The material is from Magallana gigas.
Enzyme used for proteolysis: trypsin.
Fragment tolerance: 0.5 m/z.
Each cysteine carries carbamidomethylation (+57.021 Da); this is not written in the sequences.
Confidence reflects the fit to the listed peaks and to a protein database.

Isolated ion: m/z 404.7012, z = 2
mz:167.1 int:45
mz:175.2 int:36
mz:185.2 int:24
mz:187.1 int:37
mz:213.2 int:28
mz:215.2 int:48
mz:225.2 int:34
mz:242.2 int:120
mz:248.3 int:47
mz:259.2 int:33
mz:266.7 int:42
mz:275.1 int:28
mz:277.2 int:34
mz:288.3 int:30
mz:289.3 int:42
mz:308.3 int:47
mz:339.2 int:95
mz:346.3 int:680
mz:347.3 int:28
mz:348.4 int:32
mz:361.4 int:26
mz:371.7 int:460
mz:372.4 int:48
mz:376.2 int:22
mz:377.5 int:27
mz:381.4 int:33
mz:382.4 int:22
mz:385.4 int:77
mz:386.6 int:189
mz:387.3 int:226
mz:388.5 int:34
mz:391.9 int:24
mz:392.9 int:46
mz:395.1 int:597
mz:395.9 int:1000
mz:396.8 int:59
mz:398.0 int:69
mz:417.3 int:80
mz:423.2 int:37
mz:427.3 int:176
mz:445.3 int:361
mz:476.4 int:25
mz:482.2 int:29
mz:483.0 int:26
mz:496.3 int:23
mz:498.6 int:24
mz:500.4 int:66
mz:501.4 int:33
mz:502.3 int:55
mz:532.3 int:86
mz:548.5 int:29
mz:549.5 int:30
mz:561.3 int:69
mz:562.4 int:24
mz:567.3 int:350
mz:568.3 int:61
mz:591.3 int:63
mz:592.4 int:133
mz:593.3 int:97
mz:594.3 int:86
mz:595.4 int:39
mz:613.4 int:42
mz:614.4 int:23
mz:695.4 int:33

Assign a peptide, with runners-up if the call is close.
EFSVGNR [95%]

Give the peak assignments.
175.2 y1; 259.2 b2-18; 277.2 b2; 289.3 y2; 346.3 y3; 395.9 precursor-18^2+; 427.3 y4-18; 445.3 y4; 502.3 b5-18; 532.3 y5

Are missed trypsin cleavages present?
No.

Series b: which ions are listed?
b2.

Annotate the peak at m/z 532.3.
m/z 532.3, ion y5, the last 5 residues (SVGNR), charge 1+.

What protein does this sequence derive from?
Poly [ADP-ribose] polymerase 12 (A0A8W8MJR2), residues 953 to 959 (shared; other genes: 2).